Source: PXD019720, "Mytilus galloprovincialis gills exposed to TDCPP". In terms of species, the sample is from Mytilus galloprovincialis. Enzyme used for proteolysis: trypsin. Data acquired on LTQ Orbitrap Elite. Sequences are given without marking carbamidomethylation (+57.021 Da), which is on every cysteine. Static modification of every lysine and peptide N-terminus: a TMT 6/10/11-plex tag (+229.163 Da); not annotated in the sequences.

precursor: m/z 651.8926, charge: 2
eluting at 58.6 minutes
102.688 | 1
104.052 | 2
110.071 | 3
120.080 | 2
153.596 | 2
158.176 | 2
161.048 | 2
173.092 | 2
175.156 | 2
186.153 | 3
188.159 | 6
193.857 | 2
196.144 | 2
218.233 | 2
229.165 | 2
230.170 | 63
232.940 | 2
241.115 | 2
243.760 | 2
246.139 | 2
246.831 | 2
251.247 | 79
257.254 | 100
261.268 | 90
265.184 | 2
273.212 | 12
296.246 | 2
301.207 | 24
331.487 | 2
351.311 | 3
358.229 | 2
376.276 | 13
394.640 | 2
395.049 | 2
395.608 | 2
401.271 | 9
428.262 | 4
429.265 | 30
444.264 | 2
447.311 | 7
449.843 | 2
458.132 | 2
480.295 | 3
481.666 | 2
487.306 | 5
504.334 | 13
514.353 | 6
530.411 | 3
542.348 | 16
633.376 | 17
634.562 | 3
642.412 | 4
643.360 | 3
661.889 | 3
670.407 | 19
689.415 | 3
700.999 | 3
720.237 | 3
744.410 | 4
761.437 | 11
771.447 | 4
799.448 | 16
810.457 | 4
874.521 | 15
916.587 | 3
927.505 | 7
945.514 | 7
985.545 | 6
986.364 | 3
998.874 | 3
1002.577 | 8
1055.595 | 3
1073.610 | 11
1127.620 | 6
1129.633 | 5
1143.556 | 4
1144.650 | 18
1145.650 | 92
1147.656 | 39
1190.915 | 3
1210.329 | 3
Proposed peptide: AQLQEQK
Estimated probability: 99%
PTMs: only the fixed ones
Molecular formula: C51[13C]8H101N13[15N]2O17
Calculated mass: 1301.7709 Da
Backbone bonds with an ion: 6 of 6
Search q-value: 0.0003
Protein: Dystonin (MGAL_10B005240, A0A8B6H9N8)
Residues: 3341-3347
Species: Mytilus galloprovincialis
Order taken from the database: none
Annotated peaks: 230.170 intact tag, 429.265 b2, 301.207 b1, 670.407 b4, 633.376 y3, 542.348 b3, 799.448 b5, 874.521 y5, 504.334 y2, 376.276 y1, 273.212 a1, 761.437 y4, 401.271 a2, 1002.577 y6, 927.505 b6, 514.353 a3, 985.545 y6-NH3, 487.306 y2-NH3, 744.410 y4-NH3, 642.412 a4